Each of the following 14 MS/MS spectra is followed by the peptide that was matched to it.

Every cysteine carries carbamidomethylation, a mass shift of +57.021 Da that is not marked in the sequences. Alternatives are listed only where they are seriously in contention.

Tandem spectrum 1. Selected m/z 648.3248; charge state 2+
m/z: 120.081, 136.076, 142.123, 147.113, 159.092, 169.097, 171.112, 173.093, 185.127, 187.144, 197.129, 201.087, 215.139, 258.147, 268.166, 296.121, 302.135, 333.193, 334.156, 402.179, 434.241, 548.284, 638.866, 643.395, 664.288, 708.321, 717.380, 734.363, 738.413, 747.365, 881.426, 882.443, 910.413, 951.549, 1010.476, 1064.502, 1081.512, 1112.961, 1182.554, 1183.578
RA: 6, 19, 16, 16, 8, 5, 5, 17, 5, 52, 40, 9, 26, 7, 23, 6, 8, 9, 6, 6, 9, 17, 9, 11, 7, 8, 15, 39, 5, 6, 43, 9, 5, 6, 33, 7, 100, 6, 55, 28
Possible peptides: {"ITAEFWNTWK": "99%"}
Calculated monoisotopic mass: 1294.6346 Da; Bonds covered: 9 of 9; Measured neutral mass: 1294.635 Da; Residues the ladder does not order: none
Annotation:
1081.512,y(8)
1182.554,y(9)
187.144,a(2)
881.426,y(6)
197.129,b(2)-H2O
734.363,y(5)
1010.476,y(7)
215.139,b(2)
268.166,b(3)-H2O
548.284,y(4)
173.093,int TA
147.113,y(1)
434.241,y(3)
333.193,y(2)
201.087,int AE
302.135,int TAE
159.092,imm. W
120.081,imm. F
402.179,int WNT
334.156,int FW

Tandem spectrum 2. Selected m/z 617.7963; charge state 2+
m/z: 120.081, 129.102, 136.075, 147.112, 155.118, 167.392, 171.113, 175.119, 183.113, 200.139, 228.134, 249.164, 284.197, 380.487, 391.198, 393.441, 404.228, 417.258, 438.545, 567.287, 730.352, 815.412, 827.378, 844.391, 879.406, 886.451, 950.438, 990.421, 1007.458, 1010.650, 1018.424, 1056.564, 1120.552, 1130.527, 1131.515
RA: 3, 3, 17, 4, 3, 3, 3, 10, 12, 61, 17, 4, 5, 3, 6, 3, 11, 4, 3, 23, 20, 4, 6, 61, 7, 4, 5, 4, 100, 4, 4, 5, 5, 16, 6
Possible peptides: {"NLYNYYTQR": "99%"}
Calculated monoisotopic mass: 1233.5778 Da; Bonds covered: 7 of 8; Measured neutral mass: 1233.578 Da; Residues the ladder does not order: T7-Q8
Annotation:
1007.458,y(7)
200.139,a(2)
844.391,y(6)
567.287,y(4)
730.352,y(5)
228.134,b(2)
136.075,imm. Y
404.228,y(3)
175.119,y(1)
391.198,b(3)
1120.552,y(8)

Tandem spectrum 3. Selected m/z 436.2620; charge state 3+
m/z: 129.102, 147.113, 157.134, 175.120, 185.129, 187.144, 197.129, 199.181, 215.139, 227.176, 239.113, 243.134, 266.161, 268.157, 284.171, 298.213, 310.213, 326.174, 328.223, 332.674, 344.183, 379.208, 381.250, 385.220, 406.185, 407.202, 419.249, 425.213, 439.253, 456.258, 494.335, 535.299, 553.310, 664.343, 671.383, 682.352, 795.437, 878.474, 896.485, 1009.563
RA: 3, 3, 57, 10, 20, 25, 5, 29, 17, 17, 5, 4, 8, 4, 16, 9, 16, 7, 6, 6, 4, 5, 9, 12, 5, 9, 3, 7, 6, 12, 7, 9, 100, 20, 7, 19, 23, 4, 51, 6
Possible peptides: {"ALLLTLEPATHK": "99%"}
Calculated monoisotopic mass: 1305.7656 Da; Bonds covered: 10 of 11; Measured neutral mass: 1305.764 Da; Residues the ladder does not order: A1-L2
Annotation:
553.310,y(5)
157.134,a(2)
896.485,y(8)
199.181,int LL-CO
187.144,int LT-CO
795.437,y(7)
185.129,b(2)
664.343,y(6)-H2O
682.352,y(6)
227.176,int LL
215.139,int LT
310.213,int LLT-H2O
284.171,y(2)
456.258,y(4)
385.220,y(3)
298.213,b(3)
535.299,y(5)-H2O
407.202,int PATH
266.161,y(2)-H2O
494.335,b(5)-H2O
326.174,int TLE-H2O
328.223,int LLT
332.674,y(6)-H2O++
1009.563,y(9)
239.113,int TH
197.129,int LT-H2O
878.474,y(8)-H2O
344.183,int TLE
243.134,int LE
147.113,y(1)
129.102,y(1)-H2O

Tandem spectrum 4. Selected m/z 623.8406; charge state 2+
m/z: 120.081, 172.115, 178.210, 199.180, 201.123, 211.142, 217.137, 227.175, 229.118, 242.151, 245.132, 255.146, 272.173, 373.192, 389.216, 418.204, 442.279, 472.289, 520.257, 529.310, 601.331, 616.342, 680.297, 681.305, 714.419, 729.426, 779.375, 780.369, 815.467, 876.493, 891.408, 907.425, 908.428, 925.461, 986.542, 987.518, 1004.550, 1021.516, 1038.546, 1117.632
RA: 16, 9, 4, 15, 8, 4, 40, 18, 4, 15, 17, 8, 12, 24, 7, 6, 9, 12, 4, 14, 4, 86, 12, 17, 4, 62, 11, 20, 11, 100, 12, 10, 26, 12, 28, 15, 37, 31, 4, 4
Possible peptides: {"LLIQVFDENR": "90%"}
Calculated monoisotopic mass: 1245.6717 Da; Bonds covered: 5 of 9; Measured neutral mass: 1245.667 Da; Residues the ladder does not order: F6-D7, E8-R10
Annotation:
227.175,b(2)
120.081,imm. F
199.180,a(2)
680.297,y(5)
779.375,y(6)
907.425,y(7)
418.204,y(3)

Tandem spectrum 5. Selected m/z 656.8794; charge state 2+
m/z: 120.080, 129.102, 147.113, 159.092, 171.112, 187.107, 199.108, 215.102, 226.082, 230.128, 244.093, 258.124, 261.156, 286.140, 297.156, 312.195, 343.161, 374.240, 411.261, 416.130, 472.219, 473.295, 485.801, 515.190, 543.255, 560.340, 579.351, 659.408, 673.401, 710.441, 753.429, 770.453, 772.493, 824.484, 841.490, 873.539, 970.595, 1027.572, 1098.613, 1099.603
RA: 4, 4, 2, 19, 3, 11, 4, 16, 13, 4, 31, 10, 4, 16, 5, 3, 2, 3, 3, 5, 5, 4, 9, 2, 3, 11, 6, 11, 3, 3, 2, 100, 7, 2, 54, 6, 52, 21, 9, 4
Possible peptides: {"ENVPTIVSVLNK": "99%"}
Calculated monoisotopic mass: 1311.7398 Da; Bonds covered: 9 of 11; Measured neutral mass: 1311.744 Da; Residues the ladder does not order: E1-N2, S8-V9
Annotation:
970.595,y(9)
244.093,b(2)
226.082,b(2)-H2O
560.340,y(5)
659.408,y(6)
485.801,y(9)++
772.493,y(7)
873.539,y(8)
129.102,y(1)-H2O
261.156,y(2)
374.240,y(3)
411.261,int VPTI
343.161,b(3)
147.113,y(1)

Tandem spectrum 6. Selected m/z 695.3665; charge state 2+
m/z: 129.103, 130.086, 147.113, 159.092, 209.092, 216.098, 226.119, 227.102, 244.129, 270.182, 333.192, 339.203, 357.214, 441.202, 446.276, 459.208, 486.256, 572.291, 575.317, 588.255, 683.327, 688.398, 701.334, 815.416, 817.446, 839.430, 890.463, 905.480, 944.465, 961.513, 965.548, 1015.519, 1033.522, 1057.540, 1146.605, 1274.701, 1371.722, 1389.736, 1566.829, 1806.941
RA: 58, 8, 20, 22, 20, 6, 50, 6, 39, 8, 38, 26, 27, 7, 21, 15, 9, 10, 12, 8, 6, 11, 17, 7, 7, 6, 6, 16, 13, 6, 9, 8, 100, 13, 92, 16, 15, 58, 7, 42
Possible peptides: {"DKLESEIELWK": "99%"}
Calculated monoisotopic mass: 1388.7187 Da; Bonds covered: 10 of 10; Measured neutral mass: 1388.718 Da; Residues the ladder does not order: none
Annotation:
1033.522,y(8)
1146.605,y(9)
1389.736,p
129.103,y(1)-H2O
226.119,b(2)-H2O
244.129,b(2)
333.192,y(2)
357.214,b(3)
339.203,b(3)-H2O
159.092,imm. W
446.276,y(3)
147.113,y(1)
1274.701,y(10)
459.208,int LESE
944.465,b(8)
1057.540,b(9)
575.317,y(4)
688.398,y(5)
486.256,b(4)
1015.519,y(8)-H2O
130.086,y(1)-NH3
817.446,y(6)
815.416,b(7)
227.102,b(2)-NH3

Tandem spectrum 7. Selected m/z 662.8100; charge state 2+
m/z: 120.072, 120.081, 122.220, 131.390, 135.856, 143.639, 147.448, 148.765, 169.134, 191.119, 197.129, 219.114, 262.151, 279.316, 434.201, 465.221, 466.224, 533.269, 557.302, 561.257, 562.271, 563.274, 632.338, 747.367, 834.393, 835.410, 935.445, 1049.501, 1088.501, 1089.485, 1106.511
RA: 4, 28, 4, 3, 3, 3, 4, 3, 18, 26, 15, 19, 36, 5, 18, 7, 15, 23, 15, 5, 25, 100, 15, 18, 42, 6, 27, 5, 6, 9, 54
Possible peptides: {"FAGNTSDVVGDSR": "99%"}
Calculated monoisotopic mass: 1323.6055 Da; Bonds covered: 8 of 12; Measured neutral mass: 1323.605 Da; Residues the ladder does not order: F1-A2, G3-N4, G10-D11, S12-R13
Annotation:
1106.511,y(11)
834.393,y(8)
262.151,y(2)
120.081,imm. F
935.445,y(9)
191.119,a(2)
533.269,y(5)
219.114,b(2)
434.201,y(4)
747.367,y(7)
632.338,y(6)
1089.485,y(11)-NH3
1088.501,y(11)-H2O

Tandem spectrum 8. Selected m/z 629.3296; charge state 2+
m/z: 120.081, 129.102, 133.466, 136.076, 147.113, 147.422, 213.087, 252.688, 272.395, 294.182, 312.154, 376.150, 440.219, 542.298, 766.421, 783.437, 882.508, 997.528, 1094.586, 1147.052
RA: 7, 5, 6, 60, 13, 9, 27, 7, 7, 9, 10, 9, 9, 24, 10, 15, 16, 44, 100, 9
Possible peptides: {"YPDVQLFTFK": "99%"}
Calculated monoisotopic mass: 1256.6441 Da; Bonds covered: 7 of 9; Measured neutral mass: 1256.645 Da; Residues the ladder does not order: Q5-L6, F7-T8
Annotation:
1094.586,y(9)
136.076,imm. Y
997.528,y(8)
213.087,int PD
542.298,y(4)
882.508,y(7)
783.437,y(6)
147.113,y(1)
312.154,int PDV
766.421,y(6)-NH3
376.150,b(3)
294.182,y(2)
120.081,imm. F
129.102,y(1)-H2O

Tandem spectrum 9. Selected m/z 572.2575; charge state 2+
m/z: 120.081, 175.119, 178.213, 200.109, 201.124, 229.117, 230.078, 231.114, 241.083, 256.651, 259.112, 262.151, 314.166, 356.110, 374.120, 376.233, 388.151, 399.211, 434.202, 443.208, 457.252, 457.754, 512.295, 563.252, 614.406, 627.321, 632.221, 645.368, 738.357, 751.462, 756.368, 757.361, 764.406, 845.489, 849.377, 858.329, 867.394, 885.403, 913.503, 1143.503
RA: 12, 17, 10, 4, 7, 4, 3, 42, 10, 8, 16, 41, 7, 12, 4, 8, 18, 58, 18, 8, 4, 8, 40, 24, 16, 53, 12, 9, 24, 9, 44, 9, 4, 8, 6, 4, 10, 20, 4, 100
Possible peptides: {"[Gln->pyro-Glu]-QFEEDLHSR": "99%"}
Calculated monoisotopic mass: 1142.4993 Da; Bonds covered: 7 of 8; Measured neutral mass: 1142.500 Da; Residues the ladder does not order: Q1-F2
Annotation:
1143.503,p
399.211,y(3)
627.321,y(5)
756.368,y(6)
231.114,a(2)
262.151,y(2)
512.295,y(4)
563.252,p-H2O++
738.357,y(6)-H2O
885.403,y(7)
388.151,b(3)
434.202,y(7)-H2O++
175.119,y(1)
259.112,b(2)
632.221,b(5)
356.110,int EED-H2O
120.081,imm. F
867.394,y(7)-H2O
443.208,y(7)++
256.651,y(4)++
201.124,int DL-CO
314.166,y(5)++
229.117,int DL
374.120,int EED

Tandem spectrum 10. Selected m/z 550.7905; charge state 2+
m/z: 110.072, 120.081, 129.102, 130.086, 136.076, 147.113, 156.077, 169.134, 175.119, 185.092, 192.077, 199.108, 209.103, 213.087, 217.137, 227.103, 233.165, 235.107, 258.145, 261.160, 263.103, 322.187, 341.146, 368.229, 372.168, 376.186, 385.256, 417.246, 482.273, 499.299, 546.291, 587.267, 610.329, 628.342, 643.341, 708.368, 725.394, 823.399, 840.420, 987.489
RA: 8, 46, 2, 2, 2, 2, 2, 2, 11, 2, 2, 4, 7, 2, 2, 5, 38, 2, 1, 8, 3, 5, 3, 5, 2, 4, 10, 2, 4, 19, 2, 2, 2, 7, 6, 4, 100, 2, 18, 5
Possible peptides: {"LFDPENPIR": "99%"}
Calculated monoisotopic mass: 1099.5662 Da; Bonds covered: 7 of 8; Measured neutral mass: 1099.566 Da; Residues the ladder does not order: P7-I8
Annotation:
725.394,y(6)
120.081,imm. F
233.165,a(2)
499.299,y(4)
840.420,y(7)
175.119,y(1)
385.256,y(3)
261.160,b(2)
628.342,y(5)
368.229,y(3)-NH3
227.103,int PE
987.489,y(8)
482.273,y(4)-NH3
199.108,int PE-CO
708.368,y(6)-NH3
376.186,b(3)
341.146,int PEN
263.103,int FD
185.092,int DP-CO
213.087,int DP
235.107,int FD-CO
823.399,y(7)-NH3
610.329,y(5)-H2O

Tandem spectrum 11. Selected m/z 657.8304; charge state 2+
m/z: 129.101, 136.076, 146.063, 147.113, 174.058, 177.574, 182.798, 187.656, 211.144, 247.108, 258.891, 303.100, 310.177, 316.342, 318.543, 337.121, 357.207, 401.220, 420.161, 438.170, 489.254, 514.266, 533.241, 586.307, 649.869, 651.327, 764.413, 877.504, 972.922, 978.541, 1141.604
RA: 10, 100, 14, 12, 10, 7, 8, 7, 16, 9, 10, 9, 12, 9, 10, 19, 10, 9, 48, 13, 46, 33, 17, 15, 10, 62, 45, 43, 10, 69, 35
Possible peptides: {"[Acetyl]-MYTLLHGFYK": "99%"}
Calculated monoisotopic mass: 1313.6478 Da; Bonds covered: 8 of 9; Measured neutral mass: 1313.646 Da; Residues the ladder does not order: G7-F8
Annotation:
136.076,imm. Y
978.541,y(8)
651.327,y(5)
420.161,b(3)-H2O
764.413,y(6)
877.504,y(7)
1141.604,y(9)
514.266,y(4)
337.121,b(2)
533.241,b(4)-H2O
146.063,a(1)
438.170,b(3)
147.113,y(1)
310.177,y(2)
174.058,b(1)
129.101,y(1)-H2O

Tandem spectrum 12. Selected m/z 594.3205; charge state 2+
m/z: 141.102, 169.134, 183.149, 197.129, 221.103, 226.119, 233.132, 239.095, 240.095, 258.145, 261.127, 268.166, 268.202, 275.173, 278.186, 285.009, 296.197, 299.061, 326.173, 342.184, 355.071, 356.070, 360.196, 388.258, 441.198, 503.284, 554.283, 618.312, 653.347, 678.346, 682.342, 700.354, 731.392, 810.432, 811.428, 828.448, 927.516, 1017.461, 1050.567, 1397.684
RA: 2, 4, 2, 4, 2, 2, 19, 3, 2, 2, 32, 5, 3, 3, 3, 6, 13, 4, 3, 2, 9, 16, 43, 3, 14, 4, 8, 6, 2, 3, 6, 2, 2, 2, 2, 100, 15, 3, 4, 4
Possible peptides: {"M[Oxidation]LVPIDDIQK": "99%"}
Calculated monoisotopic mass: 1186.6268 Da; Bonds covered: 7 of 9; Measured neutral mass: 1186.626 Da; Residues the ladder does not order: M1-L2, Q9-K10
Annotation:
828.448,y(7)
360.196,b(3)
261.127,b(2)
233.132,a(2)
927.516,y(8)
441.198,int PIDD
296.197,b(3)-CH4SO
554.283,int PIDDI
618.312,y(5)
682.342,int PIDDIQ
197.129,b(2)-CH4SO
503.284,y(4)
275.173,y(2)
388.258,y(3)
326.173,int PID
258.145,y(2)-NH3
342.184,b(3)-H2O
811.428,y(7)-NH3
731.392,y(6)
810.432,y(7)-H2O

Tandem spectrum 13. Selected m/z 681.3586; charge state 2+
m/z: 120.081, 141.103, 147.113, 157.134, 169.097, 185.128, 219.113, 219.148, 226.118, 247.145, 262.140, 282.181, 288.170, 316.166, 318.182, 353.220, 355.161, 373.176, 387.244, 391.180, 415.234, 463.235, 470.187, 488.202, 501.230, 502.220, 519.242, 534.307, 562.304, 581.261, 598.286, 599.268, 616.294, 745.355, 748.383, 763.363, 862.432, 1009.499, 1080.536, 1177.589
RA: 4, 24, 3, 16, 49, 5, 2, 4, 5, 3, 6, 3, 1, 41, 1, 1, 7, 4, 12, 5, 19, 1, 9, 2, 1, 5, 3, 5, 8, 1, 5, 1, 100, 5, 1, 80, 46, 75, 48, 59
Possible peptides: {"ALPAFVFPQEDK": "99%"}
Calculated monoisotopic mass: 1360.7027 Da; Bonds covered: 10 of 11; Measured neutral mass: 1360.703 Da; Residues the ladder does not order: A1-L2
Annotation:
616.294,y(5)
763.363,y(6)
1009.499,y(8)
1177.589,y(10)
169.097,int PA
1080.536,y(9)
862.432,y(7)
316.166,int PAF
141.103,int PA-CO
415.234,int PAFV
157.134,a(2)
470.187,int PQED
562.304,int PAFVF
355.161,int PQE
262.140,y(2)
185.128,b(2)
502.220,y(4)-NH3
226.118,int PQ
391.180,y(3)
745.355,y(6)-H2O
598.286,y(5)-H2O
219.148,int FV-CO
120.081,imm. F
373.176,y(3)-H2O
282.181,b(3)
247.145,int FV
519.242,y(4)
147.113,y(1)
219.113,int AF
318.182,int AFV
353.220,b(4)
599.268,y(5)-NH3
501.230,y(4)-H2O

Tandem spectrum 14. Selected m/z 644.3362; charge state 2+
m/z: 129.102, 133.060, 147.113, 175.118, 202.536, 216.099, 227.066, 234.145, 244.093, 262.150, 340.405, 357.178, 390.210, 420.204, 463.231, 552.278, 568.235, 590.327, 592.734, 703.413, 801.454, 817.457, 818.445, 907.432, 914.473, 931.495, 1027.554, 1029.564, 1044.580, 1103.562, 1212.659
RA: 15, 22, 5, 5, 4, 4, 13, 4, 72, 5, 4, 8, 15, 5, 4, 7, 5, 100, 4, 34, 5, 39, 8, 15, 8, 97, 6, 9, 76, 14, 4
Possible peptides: {"DQLNNISLQSR": "99%"}
Calculated monoisotopic mass: 1286.6579 Da; Bonds covered: 8 of 10; Measured neutral mass: 1286.658 Da; Residues the ladder does not order: D1-Q2, S7-L8
Annotation:
590.327,y(5)
931.495,y(8)
1044.580,y(9)
244.093,b(2)
817.457,y(7)
703.413,y(6)
390.210,y(3)
227.066,b(2)-NH3
357.178,b(3)
914.473,y(8)-NH3
1027.554,y(9)-NH3
568.235,b(5)-NH3
262.150,y(2)
175.118,y(1)
216.099,a(2)

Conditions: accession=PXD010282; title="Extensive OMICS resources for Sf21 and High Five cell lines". Species listed for the study: Spodoptera frugiperda and Trichoplusia ni. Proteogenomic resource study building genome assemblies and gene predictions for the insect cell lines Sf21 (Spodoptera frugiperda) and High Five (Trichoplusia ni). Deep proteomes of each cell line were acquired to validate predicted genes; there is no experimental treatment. The digesting enzyme was trypsin. Processing: isotope clusters collapsed and converted to charge 1; other peaks left as measured.